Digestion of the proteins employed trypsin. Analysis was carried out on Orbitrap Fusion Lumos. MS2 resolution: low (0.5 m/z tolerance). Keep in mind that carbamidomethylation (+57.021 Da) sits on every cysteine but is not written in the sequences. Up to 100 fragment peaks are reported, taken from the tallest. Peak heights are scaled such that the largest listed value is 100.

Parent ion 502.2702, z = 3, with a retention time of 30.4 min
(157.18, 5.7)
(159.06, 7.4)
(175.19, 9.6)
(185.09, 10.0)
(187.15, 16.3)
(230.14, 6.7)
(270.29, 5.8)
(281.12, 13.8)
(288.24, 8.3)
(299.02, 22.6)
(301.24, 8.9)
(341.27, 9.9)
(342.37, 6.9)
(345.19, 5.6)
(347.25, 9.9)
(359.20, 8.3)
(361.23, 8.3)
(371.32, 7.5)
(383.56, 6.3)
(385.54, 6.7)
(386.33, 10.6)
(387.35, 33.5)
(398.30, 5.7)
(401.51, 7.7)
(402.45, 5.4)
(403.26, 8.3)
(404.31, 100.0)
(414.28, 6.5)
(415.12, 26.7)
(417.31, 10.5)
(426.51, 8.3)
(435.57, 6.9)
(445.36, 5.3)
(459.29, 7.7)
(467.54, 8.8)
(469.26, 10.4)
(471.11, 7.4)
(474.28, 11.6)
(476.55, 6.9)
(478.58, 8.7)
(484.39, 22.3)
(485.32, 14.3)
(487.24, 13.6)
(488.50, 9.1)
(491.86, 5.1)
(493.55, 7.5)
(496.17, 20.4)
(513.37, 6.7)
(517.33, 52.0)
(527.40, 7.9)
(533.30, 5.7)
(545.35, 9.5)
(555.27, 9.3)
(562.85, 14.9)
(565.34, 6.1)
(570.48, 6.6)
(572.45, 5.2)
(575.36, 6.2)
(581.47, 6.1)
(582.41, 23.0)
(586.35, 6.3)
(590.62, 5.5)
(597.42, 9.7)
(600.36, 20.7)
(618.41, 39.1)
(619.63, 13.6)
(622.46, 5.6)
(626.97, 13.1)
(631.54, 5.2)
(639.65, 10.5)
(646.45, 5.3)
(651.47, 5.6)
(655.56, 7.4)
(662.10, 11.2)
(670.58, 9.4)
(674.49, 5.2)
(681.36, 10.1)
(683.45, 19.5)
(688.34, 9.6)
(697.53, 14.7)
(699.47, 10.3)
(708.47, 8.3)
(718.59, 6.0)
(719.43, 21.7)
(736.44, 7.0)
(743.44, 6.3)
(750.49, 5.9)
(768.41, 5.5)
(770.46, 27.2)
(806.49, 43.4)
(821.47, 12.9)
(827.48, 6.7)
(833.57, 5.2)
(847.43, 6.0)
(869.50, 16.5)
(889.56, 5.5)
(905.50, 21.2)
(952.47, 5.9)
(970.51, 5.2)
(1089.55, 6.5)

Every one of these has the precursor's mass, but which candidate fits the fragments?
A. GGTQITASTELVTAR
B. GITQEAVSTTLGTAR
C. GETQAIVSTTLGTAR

C = GETQAIVSTTLGTAR. Count of matched b and y ions: 6 for A, 12 for B and 16 for C.

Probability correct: 0.99
Fragment assignments: 157.18: y_1-18 | 159.06: a_2 | 175.19: y_1 | 187.15: b_2 | 288.24: b_3 | 341.27: b_7-18^2+ | 347.25: y_3 | 398.30: b_4-18 | 404.31: y_4 | 459.29: a_5 | 469.26: b_5-18 | 487.24: b_5 | 517.33: y_5 | 545.35: y_11^2+ | 582.41: b_6-18 | 618.41: y_6 | 681.36: b_7-18 | 699.47: b_7 | 719.43: y_7 | 768.41: b_8-18 | 806.49: y_8 | 869.50: b_9-18 | 905.50: y_9 | 970.51: b_10-18